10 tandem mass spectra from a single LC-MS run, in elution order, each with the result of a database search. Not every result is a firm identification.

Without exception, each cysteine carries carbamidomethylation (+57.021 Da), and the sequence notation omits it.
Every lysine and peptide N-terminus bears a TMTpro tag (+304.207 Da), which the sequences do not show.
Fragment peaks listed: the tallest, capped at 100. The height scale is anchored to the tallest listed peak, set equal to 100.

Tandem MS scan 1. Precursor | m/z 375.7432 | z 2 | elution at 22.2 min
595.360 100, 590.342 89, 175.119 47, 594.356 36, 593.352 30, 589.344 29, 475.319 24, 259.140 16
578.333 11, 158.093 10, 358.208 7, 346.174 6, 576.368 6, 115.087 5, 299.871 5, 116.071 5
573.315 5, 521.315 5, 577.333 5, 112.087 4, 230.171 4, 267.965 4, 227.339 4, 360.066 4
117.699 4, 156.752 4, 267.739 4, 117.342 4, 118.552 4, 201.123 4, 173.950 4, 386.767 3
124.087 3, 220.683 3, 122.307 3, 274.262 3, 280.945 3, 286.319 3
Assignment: unassigned
Observed mass: 749.472 Da

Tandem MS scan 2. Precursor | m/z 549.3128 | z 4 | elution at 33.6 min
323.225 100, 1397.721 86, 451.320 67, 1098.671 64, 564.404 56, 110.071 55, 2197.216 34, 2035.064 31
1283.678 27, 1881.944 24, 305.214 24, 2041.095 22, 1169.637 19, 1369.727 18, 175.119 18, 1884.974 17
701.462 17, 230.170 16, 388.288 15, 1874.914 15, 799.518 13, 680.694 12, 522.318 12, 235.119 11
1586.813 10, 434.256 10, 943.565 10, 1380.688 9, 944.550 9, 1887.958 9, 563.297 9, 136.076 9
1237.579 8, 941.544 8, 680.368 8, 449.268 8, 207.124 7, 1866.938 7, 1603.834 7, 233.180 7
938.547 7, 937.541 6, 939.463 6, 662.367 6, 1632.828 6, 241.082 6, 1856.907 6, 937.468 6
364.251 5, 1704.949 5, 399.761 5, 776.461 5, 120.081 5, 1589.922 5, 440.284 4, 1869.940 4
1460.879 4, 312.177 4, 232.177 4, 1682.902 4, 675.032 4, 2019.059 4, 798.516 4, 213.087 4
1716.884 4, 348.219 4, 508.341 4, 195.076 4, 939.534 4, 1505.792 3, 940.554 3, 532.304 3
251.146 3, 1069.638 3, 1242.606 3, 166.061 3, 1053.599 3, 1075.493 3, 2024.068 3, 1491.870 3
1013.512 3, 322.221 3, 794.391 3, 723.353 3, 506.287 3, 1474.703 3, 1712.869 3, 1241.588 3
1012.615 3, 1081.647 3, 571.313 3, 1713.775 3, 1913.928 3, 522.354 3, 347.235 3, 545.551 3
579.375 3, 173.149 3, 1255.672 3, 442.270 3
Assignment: unassigned
Observed mass: 2193.222 Da

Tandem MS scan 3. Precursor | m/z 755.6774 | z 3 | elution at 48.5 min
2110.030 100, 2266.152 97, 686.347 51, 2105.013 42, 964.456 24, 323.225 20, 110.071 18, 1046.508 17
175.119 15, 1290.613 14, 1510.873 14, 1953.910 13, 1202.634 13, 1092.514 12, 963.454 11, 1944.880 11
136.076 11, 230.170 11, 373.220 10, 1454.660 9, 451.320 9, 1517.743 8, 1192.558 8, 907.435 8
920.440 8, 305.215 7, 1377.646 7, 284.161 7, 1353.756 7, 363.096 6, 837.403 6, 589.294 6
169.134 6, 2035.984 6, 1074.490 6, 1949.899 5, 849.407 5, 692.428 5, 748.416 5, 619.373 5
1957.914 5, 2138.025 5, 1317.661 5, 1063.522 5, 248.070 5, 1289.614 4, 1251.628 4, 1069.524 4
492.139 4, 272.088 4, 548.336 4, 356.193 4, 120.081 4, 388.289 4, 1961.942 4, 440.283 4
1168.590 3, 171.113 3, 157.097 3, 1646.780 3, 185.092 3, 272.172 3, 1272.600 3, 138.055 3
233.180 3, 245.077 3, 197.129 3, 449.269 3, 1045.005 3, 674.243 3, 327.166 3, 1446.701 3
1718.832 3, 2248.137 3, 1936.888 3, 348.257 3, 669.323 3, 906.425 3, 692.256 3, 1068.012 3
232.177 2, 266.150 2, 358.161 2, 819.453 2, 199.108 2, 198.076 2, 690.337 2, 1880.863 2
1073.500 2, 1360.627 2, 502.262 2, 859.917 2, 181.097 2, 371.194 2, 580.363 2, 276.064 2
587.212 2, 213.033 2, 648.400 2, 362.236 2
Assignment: no confident match
Observed mass: 2264.010 Da

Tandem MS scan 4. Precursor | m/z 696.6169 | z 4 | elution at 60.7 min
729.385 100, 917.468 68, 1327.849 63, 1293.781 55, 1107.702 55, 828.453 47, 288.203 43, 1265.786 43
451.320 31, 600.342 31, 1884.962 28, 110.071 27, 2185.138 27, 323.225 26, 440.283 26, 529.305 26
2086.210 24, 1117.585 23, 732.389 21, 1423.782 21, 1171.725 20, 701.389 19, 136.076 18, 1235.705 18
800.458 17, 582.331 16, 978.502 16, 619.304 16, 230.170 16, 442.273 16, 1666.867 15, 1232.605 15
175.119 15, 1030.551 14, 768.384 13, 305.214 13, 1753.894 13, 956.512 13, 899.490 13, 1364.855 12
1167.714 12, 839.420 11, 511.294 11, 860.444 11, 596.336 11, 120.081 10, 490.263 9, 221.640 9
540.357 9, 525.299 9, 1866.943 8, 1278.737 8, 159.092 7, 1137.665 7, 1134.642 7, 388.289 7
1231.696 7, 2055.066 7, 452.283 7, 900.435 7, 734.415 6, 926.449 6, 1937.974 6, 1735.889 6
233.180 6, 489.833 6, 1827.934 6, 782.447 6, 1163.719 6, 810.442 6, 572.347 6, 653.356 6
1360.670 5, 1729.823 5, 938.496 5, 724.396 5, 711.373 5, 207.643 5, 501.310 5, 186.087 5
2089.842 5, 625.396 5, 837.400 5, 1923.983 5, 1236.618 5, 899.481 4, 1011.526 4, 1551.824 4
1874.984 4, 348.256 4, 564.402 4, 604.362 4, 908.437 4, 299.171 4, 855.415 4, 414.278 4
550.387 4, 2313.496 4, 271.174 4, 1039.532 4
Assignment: not identified
Observed mass: 2782.438 Da

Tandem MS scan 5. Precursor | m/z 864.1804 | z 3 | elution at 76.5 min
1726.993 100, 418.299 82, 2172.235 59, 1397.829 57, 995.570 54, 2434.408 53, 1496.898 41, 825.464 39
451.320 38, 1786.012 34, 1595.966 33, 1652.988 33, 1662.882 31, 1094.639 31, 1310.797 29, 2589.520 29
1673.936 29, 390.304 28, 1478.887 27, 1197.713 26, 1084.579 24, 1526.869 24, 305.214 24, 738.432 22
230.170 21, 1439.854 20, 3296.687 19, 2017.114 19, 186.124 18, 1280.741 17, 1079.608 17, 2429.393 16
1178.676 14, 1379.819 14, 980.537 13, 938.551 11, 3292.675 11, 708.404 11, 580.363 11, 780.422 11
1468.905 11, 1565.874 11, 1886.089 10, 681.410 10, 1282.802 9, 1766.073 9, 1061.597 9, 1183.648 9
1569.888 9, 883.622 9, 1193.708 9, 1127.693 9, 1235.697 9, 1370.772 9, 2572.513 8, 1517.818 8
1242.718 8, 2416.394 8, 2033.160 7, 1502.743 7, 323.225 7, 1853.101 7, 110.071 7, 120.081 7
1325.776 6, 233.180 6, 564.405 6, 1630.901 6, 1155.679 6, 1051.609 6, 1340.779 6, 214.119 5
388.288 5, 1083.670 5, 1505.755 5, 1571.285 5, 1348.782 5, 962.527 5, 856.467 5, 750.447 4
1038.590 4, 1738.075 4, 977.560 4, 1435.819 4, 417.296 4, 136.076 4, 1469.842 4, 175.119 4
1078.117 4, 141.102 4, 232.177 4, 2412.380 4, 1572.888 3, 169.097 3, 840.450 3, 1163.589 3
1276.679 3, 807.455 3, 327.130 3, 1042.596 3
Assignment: not identified
Observed mass: 2589.519 Da

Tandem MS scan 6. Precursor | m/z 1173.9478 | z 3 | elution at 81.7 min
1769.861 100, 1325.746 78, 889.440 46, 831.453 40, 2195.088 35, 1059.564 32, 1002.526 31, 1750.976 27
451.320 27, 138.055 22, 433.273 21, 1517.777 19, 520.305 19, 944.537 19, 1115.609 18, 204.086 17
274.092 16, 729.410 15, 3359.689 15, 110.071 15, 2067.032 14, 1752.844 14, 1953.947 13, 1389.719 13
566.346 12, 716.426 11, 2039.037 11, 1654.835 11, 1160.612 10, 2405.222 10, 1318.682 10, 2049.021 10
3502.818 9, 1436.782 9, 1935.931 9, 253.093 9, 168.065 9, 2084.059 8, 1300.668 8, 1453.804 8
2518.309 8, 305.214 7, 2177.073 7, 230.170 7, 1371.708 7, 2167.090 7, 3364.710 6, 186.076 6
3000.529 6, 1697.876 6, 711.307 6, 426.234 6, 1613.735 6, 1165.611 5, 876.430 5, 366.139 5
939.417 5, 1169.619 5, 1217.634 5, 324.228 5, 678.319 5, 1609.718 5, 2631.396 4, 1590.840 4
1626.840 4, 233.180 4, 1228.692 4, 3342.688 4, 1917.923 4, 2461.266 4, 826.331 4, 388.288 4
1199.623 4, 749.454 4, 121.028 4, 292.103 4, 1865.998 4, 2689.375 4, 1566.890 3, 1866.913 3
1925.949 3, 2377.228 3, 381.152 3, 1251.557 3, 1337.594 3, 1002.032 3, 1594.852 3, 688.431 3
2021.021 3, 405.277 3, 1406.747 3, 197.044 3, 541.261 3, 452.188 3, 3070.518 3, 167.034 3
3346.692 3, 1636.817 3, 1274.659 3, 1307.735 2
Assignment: QSPVDIDTGTAQHDPSLQPLLICYDK
Match probability: 0.99
Formula: C142[13C]14H249N35[15N]4O50S; Calculated mass: 3518.8212 Da; Source protein: Carbonic anhydrase 2 (Ca2, P27139); Residues: 28-53; Observed mass: 3518.822 Da; Residues the ladder does not order: P3-V4
Peak annotations:
110.071 → imm. H
253.093 → int(HD)
305.214 → cleaved tag
324.228 → int(PLL)
381.152 → int(QHD)
405.277 → a1
426.234 → int(PSLQ)
433.273 → b1
451.320 → y1
452.188 → int(AQHD)
520.305 → b2
566.346 → y2
688.431 → a4
716.426 → b4
729.410 → y3
831.453 → b5
876.430 → b14-H2O++
889.440 → y4
944.537 → b6
1002.032 → y14++
1002.526 → y5
1059.564 → b7
1115.609 → y6
1160.612 → b8
1199.623 → b9-H2O
1217.634 → b9
1228.692 → y7
1300.668 → b10-H2O
1307.735 → y8-H2O
1318.682 → b10
1325.746 → y8
1371.708 → b11-H2O
1389.719 → b11
1436.782 → y9-NH3
1453.804 → y9
1517.777 → b12
1566.890 → y10
1626.840 → a13
1636.817 → b13-H2O
1654.835 → b13
1750.976 → y12
1752.844 → b14-NH3
1769.861 → b14
1865.998 → y13
1866.913 → b15
1925.949 → a16
1935.931 → b16-H2O
1953.947 → b16
2039.037 → a17
2049.021 → b17-H2O
2067.032 → b17
2167.090 → a18
2177.073 → b18-H2O
2195.088 → b18
2377.228 → a20
2405.222 → b20
2461.266 → y19
2518.309 → b21
2631.396 → b22
2689.375 → y21
3000.529 → y24
3070.518 → y25-NH3

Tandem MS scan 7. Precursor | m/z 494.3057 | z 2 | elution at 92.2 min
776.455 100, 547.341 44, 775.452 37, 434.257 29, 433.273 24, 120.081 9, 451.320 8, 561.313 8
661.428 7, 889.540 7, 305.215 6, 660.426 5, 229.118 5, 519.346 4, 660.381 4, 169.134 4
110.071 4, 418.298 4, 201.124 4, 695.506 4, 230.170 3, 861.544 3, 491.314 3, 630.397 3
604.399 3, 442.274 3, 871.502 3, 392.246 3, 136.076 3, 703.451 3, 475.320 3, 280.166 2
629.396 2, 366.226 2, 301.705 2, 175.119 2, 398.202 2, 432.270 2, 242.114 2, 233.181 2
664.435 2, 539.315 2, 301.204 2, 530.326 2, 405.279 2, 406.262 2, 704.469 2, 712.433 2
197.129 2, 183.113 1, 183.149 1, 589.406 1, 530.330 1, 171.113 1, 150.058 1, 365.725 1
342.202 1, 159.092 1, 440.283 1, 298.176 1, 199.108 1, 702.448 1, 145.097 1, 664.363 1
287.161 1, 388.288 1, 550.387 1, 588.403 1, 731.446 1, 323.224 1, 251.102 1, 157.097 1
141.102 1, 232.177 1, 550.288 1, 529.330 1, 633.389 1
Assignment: no reliable match
Observed mass: 986.597 Da

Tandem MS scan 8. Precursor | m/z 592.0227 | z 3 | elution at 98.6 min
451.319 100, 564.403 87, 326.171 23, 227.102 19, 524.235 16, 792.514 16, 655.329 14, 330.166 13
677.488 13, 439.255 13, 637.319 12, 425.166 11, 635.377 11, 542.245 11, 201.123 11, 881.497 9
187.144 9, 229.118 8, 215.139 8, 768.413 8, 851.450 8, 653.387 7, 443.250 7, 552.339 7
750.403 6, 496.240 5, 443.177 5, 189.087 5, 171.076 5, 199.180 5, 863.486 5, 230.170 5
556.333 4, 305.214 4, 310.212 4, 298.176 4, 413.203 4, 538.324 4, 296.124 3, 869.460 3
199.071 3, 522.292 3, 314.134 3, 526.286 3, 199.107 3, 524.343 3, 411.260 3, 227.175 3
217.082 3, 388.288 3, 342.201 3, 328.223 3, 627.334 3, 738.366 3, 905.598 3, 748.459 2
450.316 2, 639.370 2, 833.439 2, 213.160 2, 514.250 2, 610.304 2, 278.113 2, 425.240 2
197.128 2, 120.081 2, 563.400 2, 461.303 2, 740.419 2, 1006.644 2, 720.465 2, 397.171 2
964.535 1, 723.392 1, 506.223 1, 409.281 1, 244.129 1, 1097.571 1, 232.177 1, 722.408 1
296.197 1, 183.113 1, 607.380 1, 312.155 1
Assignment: not identified
Observed mass: 1773.046 Da

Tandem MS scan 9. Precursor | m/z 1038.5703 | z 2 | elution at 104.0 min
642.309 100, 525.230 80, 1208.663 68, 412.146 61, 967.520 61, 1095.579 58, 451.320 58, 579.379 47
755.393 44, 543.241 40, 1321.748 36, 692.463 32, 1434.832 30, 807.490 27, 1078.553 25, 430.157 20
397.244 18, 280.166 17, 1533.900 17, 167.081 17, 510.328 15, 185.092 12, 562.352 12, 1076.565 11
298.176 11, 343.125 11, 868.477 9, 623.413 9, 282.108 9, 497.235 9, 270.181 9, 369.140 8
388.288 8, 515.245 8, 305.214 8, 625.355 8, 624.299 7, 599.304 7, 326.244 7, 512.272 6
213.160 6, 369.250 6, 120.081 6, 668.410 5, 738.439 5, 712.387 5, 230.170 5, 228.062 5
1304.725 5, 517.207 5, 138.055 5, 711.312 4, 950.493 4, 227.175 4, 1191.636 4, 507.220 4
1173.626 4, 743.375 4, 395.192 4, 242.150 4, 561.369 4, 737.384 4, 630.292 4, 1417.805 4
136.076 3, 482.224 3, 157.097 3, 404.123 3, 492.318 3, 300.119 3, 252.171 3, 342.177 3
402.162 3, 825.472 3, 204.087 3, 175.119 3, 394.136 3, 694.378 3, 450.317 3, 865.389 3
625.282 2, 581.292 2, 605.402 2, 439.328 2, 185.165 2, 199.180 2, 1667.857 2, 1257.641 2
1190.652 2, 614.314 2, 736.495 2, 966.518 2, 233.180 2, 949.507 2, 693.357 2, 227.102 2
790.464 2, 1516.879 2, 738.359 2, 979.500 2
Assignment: not identified
Observed mass: 2075.126 Da

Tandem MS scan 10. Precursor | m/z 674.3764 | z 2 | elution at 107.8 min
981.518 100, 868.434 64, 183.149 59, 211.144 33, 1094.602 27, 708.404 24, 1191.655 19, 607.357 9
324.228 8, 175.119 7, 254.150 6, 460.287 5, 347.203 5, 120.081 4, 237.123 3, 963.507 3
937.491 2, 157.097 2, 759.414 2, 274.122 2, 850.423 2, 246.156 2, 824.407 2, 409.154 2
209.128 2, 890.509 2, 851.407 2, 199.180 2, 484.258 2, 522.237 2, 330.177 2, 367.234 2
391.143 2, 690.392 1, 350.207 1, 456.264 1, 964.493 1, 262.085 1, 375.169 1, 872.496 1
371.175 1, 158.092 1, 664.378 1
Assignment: unknown
Observed mass: 1346.738 Da

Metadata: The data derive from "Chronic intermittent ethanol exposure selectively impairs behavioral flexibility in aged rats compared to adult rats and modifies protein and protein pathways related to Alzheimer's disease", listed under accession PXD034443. This sample is of Rattus norvegicus origin. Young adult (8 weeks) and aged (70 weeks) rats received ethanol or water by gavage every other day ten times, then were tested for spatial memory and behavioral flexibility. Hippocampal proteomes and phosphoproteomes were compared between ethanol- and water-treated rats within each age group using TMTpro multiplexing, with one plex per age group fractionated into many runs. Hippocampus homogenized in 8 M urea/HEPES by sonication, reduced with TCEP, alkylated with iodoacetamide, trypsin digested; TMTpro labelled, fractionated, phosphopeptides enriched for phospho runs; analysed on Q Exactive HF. Sample details: material: hippocampus; time: young adult (8 weeks old at start); tmt mix: ethanol gavage and water gavage rats; fraction: 23. Protein digestion was performed with trypsin. For these measurements the instrument was Q Exactive HF.